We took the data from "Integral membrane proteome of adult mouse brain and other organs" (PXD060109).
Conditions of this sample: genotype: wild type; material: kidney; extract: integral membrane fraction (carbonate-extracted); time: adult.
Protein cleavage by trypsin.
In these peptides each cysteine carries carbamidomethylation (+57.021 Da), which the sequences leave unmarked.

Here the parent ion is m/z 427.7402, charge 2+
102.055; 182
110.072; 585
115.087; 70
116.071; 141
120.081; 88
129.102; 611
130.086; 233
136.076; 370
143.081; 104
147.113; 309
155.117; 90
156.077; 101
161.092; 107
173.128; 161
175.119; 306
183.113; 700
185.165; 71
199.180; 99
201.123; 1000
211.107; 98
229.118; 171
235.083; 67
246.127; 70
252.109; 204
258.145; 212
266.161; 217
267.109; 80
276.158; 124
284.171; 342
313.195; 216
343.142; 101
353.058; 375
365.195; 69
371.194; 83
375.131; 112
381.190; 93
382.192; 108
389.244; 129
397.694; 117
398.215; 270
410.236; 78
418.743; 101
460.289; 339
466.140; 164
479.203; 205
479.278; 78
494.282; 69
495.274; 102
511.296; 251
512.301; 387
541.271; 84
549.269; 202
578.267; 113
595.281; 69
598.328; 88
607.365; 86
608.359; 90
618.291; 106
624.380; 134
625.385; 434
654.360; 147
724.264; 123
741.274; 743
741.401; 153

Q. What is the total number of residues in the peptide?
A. Residues: 7.

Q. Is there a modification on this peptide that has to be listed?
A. No, nothing to report.

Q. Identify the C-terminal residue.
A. K, lysine.

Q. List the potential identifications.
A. LSLQEHK
Conf.: 0.98

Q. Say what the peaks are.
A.
ion	m/z
y1 +K	147.113
y2 +H	284.171
y4 +QE	541.271
y5 +L	654.360
y6^2 +S	371.194
b2 +LS	201.123
y1-H2O	129.102
y1-NH3	130.086
y2-H2O	266.161
b2-H2O	183.113
a2	173.128
Imm-E	102.055
Imm-H	110.072

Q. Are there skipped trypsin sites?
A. No.

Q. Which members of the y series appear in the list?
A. y1, y2, y4, y5 and y6.

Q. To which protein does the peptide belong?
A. Mitochondrial ubiquitin ligase activator of NFKB 1 (Mul1, Q8VCM5), residues 94 to 100.